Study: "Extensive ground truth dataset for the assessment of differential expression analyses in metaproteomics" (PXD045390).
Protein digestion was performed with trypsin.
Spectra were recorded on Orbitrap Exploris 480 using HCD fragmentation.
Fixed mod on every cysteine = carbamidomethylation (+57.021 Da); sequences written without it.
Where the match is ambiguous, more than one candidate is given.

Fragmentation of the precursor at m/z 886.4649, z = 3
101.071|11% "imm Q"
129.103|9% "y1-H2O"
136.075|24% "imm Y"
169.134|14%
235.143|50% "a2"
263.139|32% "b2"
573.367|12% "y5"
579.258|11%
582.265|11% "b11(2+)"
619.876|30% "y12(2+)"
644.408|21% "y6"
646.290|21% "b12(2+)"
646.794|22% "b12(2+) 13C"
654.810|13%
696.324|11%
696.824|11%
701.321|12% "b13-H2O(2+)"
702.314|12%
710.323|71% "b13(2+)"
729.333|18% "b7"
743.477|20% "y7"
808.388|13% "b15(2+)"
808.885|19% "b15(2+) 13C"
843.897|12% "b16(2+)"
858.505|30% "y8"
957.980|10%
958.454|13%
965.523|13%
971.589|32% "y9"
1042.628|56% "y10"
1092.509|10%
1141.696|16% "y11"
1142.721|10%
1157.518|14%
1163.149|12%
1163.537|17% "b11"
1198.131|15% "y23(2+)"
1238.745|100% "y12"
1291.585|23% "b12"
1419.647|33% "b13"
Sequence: VYAGSNHPHEAQQPVALDVAALNKK [0.99]
Error: +0.3 ppm
Share of listed intensity explained: 83%
Backbone bonds with an ion: 12 of 24
Protein: Large ribosomal subunit protein uL13 (rplM, Q1MIP2)
Location: 125-149
Taxon: Rhizobium johnstonii
Order not fixed by the main ion series: V1-Y2, A3-H7, P8-A11, A21-K25